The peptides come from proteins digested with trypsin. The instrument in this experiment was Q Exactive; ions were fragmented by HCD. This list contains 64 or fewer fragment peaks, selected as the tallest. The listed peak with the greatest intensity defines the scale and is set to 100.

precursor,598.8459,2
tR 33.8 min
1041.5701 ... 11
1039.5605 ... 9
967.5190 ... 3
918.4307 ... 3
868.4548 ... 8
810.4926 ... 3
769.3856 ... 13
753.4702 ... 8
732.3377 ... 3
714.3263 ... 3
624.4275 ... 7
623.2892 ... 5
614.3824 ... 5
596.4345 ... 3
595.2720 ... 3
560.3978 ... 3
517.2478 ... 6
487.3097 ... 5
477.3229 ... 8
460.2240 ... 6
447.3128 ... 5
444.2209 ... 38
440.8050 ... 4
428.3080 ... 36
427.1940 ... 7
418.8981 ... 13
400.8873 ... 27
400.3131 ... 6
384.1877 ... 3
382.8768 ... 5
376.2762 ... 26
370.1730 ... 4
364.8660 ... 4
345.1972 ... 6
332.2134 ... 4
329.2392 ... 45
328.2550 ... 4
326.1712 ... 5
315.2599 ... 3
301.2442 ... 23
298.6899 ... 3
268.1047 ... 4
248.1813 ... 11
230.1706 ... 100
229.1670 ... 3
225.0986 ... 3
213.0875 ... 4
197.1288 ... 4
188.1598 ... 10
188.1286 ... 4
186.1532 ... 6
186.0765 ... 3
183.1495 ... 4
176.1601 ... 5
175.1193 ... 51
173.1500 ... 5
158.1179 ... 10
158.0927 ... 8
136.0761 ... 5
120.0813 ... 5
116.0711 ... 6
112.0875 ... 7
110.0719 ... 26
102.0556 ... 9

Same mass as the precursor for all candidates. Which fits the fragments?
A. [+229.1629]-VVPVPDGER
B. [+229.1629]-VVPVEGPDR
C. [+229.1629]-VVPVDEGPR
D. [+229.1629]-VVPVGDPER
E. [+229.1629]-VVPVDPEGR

B

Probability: 99%
Labelled peaks: 175.12 -> y_1 +R, 444.22 -> y_4 +GPD, 769.39 -> y_7 +PVE, 868.45 -> y_8 +V, 329.24 -> b_1 +[+229.1629]-V, 428.31 -> b_2 +V, 624.43 -> b_4 +PV, 753.47 -> b_5 +E, 810.49 -> b_6 +G, 158.09 -> y_1-17, 370.17 -> y_3-17, 427.19 -> y_4-17, 301.24 -> a_1, 400.31 -> a_2, 596.43 -> a_4, 326.17 -> internal PVE, 595.27 -> internal PVEGPD, 102.06 -> immonium E, 112.09 -> immonium R-17, 230.17 -> cleaved tag